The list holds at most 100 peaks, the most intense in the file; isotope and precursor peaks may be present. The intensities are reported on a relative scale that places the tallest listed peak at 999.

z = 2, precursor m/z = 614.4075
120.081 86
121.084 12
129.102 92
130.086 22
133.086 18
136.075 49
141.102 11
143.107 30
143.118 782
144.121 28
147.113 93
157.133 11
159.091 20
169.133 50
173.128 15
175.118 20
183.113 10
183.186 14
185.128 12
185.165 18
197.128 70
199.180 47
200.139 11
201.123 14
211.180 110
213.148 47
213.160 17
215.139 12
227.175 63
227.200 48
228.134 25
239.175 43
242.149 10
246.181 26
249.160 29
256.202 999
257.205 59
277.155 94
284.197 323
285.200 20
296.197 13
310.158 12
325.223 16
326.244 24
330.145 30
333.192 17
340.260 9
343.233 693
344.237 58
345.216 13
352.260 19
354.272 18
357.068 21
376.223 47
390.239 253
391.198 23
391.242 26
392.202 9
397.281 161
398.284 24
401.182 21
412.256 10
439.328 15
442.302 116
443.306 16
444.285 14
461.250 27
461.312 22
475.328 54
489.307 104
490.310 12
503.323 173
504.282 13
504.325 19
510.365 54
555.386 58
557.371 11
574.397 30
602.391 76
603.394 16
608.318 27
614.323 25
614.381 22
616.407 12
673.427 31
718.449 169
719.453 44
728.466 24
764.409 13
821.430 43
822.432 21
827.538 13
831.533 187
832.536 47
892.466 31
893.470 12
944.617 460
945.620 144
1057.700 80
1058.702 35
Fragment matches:
- 147.113: y1 +K
- 246.181: y2 +V
- 343.233: y3 +P
- 442.302: y4 +V
- 555.386: y5 +L
- 718.449: y6 +Y
- 831.533: y7 +I
- 944.617: y8 +L
- 1057.700: y9 +I
- 284.197: b2 +(cam)-LI
- 397.281: b3 +L
- 510.365: b4 +I
- 673.427: b5 +Y
- 129.102: y1-H2O
- 130.086: y1-NH3
- 325.223: y3-H2O
- 143.118: a1
- 256.202: a2
- 169.133: internal VP-CO
- 185.165: internal LV-CO
- 197.128: internal VP
- 199.180: internal IL-CO
- 213.160: internal LV
- 227.175: internal IL
- 249.160: internal IY-CO
- 277.155: internal IY
- 296.197: internal VPV
- 340.260: internal ILI
- 376.223: internal YLV
- 390.239: internal LIY
- 489.307: internal IYLV
- 503.323: internal ILIY
- 136.075: Y immonium
- 144.121: a1 iso1
- 257.205: a2 iso1
- 285.200: b2 iso1
- 344.237: y3 iso1
- 391.242: internal LIY iso1
- 398.284: b3 iso1
- 443.306: y4 iso1
- 490.310: internal IYLV iso1
- 504.325: internal ILIY iso1
- 719.453: y6 iso1
- 832.536: y7 iso1
- 945.620: y8 iso1
- 1058.702: y9 iso1
Candidate: (cam)-LILIYLVPVK
Match probability: 85%
Alternatives: none found
Modified residues: carbamidomethylation on the N-terminus
Formula: C62H106N12O13
Precursor mass error: +0.2 ppm
Cleavages seen: 9 of 9
Organism: Drosophila melanogaster
Residues the ladder does not order: none

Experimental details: The sample was sourced from Drosophila melanogaster. Sample conditions: material: ovary; genotype: transgenic Zucchini-TurboID; treatment: bait: Zucchini-TurboID; extract: streptavidin-enriched biotinylated peptides. Protease used: trypsin. Tandem mass spectra were obtained on Orbitrap Eclipse by means of HCD fragmentation.